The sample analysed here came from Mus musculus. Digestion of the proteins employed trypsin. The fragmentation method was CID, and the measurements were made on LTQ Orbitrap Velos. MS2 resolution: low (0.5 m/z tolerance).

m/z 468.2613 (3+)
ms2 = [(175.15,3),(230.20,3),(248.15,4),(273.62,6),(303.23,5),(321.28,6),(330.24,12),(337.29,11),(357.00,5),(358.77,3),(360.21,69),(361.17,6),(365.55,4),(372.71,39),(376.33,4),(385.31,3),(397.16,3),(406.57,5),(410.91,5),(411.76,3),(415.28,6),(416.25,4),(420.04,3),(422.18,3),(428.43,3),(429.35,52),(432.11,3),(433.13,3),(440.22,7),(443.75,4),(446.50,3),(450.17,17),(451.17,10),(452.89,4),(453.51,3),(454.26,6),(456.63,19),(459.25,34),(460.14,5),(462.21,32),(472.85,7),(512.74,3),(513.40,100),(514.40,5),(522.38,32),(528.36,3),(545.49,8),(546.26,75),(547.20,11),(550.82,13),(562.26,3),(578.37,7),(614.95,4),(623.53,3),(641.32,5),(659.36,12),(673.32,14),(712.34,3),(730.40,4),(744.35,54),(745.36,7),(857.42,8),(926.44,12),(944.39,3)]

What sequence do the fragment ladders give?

The precursor's neutral mass is 1401.762 Da, given m/z 468.2613 and charge 3+.

The y series goes from the C-terminus, and its starting value is water plus a proton (19.018):
y1 175.15: +156.13 = R
y2 303.23: +128.08 = Q
y3 360.21: +56.98 = G
y4 459.25: +99.04 = V
y5 546.26: +87.01 = S
y6 659.36: +113.10 = L/I
y7 730.40: +71.04 = A
Gap from the last y ion to MH+: 672.37 = an unassigned stretch

Reading from the N-terminal end, the b series starts at a proton (1.007):
b 673.32: +672.31 = an unassigned stretch
b 744.35: +71.03 = A
b 857.42: +113.07 = L/I
b 944.39: +86.97 = S

These singly charged ions give only part of the sequence: <gap 672.31>ALSVGQR. I and L are not distinguished.

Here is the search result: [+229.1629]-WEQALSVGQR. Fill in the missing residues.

672.31 = [+229.1629]-WEQ (calculated 672.343)
The peptide's calculated mass is 1401.757 Da.

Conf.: 0.99
Labelled peaks: y1 at 175.15; y2 at 303.23; y6++ at 330.24; b3++ at 337.29; y3 at 360.21; y3 isotope at 361.17; b4++ at 372.71; b5++ at 429.35; y4 at 459.25; y4 isotope at 460.14; parent-H2O+++ at 462.21; b7-H2O++ at 513.40; b7++ at 522.38; y5 at 546.26; y5 isotope at 547.20; b8++ at 550.82; y6 at 659.36; b3 at 673.32; y7 at 730.40; b4 at 744.35; b4 isotope at 745.36; b5 at 857.42; b6-H2O at 926.44; b6 at 944.39